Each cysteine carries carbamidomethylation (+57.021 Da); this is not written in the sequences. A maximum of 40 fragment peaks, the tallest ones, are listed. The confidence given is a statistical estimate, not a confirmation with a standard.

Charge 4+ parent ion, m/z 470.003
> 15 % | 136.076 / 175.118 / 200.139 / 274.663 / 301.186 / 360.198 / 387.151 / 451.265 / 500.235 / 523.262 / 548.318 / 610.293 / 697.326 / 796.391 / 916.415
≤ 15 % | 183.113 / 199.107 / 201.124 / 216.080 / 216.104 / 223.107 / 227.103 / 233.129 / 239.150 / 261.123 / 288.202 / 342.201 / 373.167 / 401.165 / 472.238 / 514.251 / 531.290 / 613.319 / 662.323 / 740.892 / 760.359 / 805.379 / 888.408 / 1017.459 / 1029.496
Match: AKTPEEFREQLPYIR (90%)
Intensity explained: 46% | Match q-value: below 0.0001 | Measured neutral mass: 1875.983 Da
Fragment annotation: 136.076 immonium Y, 175.118 y1, 183.113 b2-NH3, 199.107 internal TP, 200.139 b2, 227.103 internal PE, 233.129 internal PY-CO, 261.123 internal PY, 274.663 y4²⁺, 288.202 y2, 301.186 b3, 451.265 y3, 531.290 y4-NH3, 548.318 y4

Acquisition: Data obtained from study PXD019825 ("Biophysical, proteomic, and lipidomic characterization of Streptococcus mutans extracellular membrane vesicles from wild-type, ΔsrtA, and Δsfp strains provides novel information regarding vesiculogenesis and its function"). The sample was obtained from Streptococcus mutans serotype C. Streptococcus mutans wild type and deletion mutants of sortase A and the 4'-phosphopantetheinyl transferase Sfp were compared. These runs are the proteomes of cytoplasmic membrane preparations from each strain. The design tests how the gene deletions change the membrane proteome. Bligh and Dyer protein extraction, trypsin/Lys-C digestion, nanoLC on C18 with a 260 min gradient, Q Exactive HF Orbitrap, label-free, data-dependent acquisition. Sample details: material: cytoplasmic membrane; medium: Terleckyj defined medium; genotype: srtA deletion. Protein cleavage by trypsin. Spectrometer: Q Exactive HF.